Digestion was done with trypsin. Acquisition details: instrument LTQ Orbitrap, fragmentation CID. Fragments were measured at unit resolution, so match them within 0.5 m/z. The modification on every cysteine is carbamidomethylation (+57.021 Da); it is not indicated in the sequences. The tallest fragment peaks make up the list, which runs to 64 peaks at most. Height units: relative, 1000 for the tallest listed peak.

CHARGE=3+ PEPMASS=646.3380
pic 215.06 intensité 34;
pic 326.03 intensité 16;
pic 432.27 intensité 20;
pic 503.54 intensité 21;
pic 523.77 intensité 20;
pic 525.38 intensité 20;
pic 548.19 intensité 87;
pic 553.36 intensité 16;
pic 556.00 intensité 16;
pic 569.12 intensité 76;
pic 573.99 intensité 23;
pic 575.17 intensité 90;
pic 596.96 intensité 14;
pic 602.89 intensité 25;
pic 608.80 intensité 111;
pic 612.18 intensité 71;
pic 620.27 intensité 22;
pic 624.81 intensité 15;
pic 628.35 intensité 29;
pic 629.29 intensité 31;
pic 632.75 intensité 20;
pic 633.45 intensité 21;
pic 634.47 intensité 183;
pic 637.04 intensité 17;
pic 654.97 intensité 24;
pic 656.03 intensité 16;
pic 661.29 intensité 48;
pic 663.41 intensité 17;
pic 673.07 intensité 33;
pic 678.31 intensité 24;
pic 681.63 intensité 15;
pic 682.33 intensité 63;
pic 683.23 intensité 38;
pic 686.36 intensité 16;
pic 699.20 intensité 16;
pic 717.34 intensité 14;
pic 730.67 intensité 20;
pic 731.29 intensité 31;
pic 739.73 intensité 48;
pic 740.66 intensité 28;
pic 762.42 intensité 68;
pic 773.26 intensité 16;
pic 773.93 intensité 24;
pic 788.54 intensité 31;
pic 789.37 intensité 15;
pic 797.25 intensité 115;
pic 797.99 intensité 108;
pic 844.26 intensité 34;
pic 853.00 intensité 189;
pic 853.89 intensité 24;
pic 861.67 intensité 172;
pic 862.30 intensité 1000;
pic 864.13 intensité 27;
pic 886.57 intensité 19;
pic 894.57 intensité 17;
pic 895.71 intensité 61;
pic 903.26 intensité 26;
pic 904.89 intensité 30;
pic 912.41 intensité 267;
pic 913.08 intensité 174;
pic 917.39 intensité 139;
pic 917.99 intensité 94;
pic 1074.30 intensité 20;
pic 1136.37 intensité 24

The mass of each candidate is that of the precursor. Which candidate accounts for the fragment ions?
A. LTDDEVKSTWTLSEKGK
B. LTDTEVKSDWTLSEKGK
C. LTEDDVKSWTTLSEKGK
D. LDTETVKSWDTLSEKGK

Answer C: LTEDDVKSWTTLSEKGK. Series b and y, matched ions: 14 for A, 7 for B, 18 for C and 6 for D.

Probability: 0.99
Explained peaks:
215.06: b2
432.27: y8++
548.19: y5
575.17: y15+++
608.80: y16+++
661.29: y6
682.33: y12++
739.73: y13++
762.42: y7
797.25: y14++
853.00: y15-H2O++
862.30: y15++
912.41: y16++
1074.30: b9
1136.37: y10